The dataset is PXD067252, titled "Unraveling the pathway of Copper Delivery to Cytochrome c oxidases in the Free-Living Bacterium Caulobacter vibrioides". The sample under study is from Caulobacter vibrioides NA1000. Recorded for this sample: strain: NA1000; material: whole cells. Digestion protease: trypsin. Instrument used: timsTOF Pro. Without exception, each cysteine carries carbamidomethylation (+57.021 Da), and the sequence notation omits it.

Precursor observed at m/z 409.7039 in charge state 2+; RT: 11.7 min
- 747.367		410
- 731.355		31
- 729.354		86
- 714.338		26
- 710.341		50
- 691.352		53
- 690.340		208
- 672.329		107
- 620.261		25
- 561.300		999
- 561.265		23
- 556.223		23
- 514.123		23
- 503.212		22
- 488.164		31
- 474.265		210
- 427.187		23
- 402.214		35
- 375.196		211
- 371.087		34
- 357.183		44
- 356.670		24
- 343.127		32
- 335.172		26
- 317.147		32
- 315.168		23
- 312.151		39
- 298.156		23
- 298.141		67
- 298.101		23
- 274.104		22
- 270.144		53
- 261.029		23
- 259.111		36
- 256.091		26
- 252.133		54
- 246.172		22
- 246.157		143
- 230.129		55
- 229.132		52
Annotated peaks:
* 246.157 = y2 +AR
* 375.196 = y3 +E
* 474.265 = y4 +V
* 561.300 = y5 +S
* 690.340 = y6 +E
* 747.367 = y7 +G
* 229.132 = y2-17
* 357.183 = y3-18
* 672.329 = y6-18
* 729.354 = y7-18
* 256.091 = GES-18 internal
* 274.104 = GES internal
Putative peptide: AGESVEAR
ID confidence: secure
Precursor mass error: +0.3 ppm
Explained intensity: 73%
Bond coverage: 6 of 7
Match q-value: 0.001
Protein: Polar localization protein TipN (tipN, A0A0H3C899)
Position in protein: 514-521
Observed mass: 817.393 Da
Residues the ladder does not order: A7-R8